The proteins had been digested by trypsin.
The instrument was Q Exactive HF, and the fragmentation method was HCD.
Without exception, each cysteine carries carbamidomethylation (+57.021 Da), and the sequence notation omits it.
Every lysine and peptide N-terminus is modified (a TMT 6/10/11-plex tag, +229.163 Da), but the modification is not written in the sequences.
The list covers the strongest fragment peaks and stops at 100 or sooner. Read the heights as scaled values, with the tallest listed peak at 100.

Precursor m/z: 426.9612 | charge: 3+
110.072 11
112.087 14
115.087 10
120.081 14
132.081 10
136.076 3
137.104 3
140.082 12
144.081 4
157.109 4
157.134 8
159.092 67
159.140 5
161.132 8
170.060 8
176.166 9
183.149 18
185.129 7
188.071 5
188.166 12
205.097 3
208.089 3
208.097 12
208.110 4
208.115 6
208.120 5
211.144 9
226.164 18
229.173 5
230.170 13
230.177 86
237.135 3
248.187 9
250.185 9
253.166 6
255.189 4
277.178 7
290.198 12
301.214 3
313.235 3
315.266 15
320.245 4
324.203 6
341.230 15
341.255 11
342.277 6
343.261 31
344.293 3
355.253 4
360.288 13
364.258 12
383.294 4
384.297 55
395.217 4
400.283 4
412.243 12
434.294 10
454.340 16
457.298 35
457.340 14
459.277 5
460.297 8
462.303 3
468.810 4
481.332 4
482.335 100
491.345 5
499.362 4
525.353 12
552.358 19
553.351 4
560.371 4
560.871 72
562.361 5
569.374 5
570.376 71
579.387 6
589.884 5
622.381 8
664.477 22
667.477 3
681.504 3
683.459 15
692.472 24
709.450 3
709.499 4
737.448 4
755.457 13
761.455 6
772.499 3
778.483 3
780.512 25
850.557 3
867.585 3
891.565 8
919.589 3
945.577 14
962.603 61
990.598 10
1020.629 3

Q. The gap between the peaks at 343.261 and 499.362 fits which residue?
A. Delta = 156.101; match: arginine (R) (residue mass 156.101).

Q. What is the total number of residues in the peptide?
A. It contains 7 residues.

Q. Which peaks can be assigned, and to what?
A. 570.376 y3 | 683.459 y4 | 780.512 y5 | 468.810 y6++ | 343.261 b1 | 499.362 b2 | 250.185 b2++ | 709.499 b4 | 355.253 b4++ | 553.351 y3-NH3 | 277.178 y3-NH3++ | 919.589 y6-NH3 | 460.297 y6-NH3++ | 482.335 b2-NH3 | 579.387 b3-NH3 | 290.198 b3-NH3++ | 692.472 b4-NH3 | 315.266 a1 | 681.504 a4 | 112.087 Imm-R-NH3 | 230.170 tag ion

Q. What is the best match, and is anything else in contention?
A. LRPLPPK [strong]

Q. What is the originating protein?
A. Protein spire homolog 2 (SPIRE2, Q8WWL2), residues 332 to 338.

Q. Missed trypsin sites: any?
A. Zero.

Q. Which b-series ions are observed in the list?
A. b1, b2 and b4.